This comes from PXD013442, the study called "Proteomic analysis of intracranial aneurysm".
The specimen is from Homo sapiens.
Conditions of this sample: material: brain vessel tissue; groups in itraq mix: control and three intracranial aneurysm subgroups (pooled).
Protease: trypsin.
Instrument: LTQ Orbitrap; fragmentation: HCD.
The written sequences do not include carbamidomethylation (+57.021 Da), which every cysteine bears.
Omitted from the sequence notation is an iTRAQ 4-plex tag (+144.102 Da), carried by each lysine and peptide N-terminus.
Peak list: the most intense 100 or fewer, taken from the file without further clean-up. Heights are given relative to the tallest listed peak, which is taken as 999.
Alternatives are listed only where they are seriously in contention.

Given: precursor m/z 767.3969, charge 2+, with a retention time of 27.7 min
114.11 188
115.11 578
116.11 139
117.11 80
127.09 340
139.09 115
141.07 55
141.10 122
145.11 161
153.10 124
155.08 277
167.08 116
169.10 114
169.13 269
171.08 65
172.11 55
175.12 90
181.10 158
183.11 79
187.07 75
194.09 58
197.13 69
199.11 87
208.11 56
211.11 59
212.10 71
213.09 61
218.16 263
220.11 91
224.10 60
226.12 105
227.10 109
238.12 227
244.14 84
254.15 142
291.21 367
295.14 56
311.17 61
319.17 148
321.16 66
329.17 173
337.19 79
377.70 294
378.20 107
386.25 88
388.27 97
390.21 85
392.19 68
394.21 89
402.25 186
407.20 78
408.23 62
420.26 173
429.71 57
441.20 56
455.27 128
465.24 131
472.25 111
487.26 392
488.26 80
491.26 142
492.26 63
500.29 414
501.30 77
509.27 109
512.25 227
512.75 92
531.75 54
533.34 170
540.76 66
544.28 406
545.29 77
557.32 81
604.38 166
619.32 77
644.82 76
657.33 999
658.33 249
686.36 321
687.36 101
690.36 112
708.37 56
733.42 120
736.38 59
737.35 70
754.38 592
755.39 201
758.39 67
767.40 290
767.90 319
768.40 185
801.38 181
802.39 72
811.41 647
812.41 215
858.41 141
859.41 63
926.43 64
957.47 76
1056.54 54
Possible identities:
  TPEVDDEALEK | 99%
PTMs: only the fixed ones | Calculated monoisotopic mass: 1532.7814 Da | Mass error: -1.4 ppm | Intensity explained: 27% | Protein match: Beta-lactoglobulin (LGB, P02754) | Neutral mass: 1532.779 Da
What each peak is: [(114.11, "reporter"), (115.11, "reporter"), (116.11, "reporter"), (117.11, "reporter"), (218.16, "a1"), (291.21, "y1"), (402.25, "y2-H2O"), (420.26, "y2"), (472.25, "b3"), (533.34, "y3"), (604.38, "y4"), (644.82, "y10^2"), (686.36, "b5"), (687.36, "b5 iso1"), (733.42, "y5"), (758.39, "parent-H2O^2"), (767.40, "parent^2"), (767.90, "parent^2 iso1"), (768.40, "parent^2 iso2"), (801.38, "b6"), (802.39, "b6 iso1")]